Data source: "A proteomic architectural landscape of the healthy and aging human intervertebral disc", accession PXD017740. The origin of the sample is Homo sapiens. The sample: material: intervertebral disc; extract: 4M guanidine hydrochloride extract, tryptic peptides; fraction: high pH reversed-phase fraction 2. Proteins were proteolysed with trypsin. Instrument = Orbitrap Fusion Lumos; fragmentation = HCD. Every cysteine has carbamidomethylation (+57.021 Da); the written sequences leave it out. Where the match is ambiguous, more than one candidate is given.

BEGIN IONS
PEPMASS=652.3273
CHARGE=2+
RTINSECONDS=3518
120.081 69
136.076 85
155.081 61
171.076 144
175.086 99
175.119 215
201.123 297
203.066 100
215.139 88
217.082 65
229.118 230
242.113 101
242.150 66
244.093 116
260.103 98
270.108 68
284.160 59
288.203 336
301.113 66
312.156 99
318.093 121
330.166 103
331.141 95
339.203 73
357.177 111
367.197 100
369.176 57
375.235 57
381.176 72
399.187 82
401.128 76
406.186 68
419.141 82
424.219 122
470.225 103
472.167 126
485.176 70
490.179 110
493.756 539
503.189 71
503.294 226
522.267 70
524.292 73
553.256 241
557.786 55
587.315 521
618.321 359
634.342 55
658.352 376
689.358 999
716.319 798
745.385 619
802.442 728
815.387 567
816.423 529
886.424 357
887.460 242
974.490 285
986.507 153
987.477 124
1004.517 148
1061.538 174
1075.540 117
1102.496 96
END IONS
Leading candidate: DLTSAASAPSDLR
Assignment confidence: near certain
Mods: none
Molecular formula: C53H90N16O22
Calculated mass: 1302.6416 Da
Mass error: -1.2 ppm
Bond coverage: 9 of 12
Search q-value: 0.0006
Annotation:
175.119 → y1
201.123 → a2
229.118 → b2
288.203 → y2
312.156 → b3-H2O
330.166 → b3
399.187 → b4-H2O
470.225 → b5-H2O
587.315 → y5
658.352 → y6
745.385 → y7
816.423 → y8
887.460 → y9
974.490 → y10
1075.540 → y11